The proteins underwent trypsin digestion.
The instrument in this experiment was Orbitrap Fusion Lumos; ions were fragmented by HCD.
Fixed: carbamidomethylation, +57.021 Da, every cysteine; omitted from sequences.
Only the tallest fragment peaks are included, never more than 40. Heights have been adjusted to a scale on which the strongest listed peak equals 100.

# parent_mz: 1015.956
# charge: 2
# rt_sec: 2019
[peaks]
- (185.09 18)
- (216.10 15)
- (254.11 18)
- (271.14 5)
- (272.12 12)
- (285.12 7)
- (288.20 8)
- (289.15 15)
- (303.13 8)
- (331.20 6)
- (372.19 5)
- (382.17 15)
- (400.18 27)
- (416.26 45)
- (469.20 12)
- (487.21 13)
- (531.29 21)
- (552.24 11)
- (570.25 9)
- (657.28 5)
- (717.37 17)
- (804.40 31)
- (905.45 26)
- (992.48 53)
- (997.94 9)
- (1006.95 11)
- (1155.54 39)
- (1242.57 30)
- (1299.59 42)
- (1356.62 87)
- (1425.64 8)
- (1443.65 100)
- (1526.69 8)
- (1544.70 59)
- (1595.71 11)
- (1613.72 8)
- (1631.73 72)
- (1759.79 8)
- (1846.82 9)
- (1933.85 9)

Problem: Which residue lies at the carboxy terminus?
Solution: The residue is arginine (R).

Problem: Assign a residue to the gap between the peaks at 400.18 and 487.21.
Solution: The peaks are 87.03 apart, matching serine (S) with residue mass 87.03.

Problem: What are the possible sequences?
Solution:
1) PSSQSTSGGSYSTSWDQIR | almost certain, 99%

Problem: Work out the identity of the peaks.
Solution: 185.09 = b2; 216.10 = internal SQ; 254.11 = b3-H2O; 272.12 = b3; 285.12 = internal SSQ-H2O; 288.20 = y2; 303.13 = internal SSQ; 372.19 = a4; 382.17 = b4-H2O; 400.18 = b4; 416.26 = y3; 469.20 = b5-H2O; 487.21 = b5; 531.29 = y4; 570.25 = b6-H2O; 657.28 = b7-H2O; 717.37 = y5; 804.40 = y6; 905.45 = y7; 992.48 = y8; 1006.95 = p-H2O++; 1155.54 = y9; 1242.57 = y10; 1299.59 = y11; 1356.62 = y12; 1425.64 = y13-H2O; 1443.65 = y13; 1526.69 = y14-H2O; 1544.70 = y14; 1613.72 = y15-H2O; 1631.73 = y15; 1759.79 = y16; 1846.82 = y17; 1933.85 = y18

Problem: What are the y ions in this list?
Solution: y2, y3, y4, y5, y6, y7, y8, y9, y10, y11, y12, y13, y14, y15, y16, y17 and y18.

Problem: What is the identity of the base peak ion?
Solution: m/z 1443.65 is identified as y13, representing the last 13 residues (SGGSYSTSWDQIR), charge 1+.

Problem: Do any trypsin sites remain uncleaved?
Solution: Missed sites: 0.

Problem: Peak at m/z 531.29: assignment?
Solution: The signal at m/z 531.29 corresponds to y4, namely the last 4 residues (DQIR), charge 1+.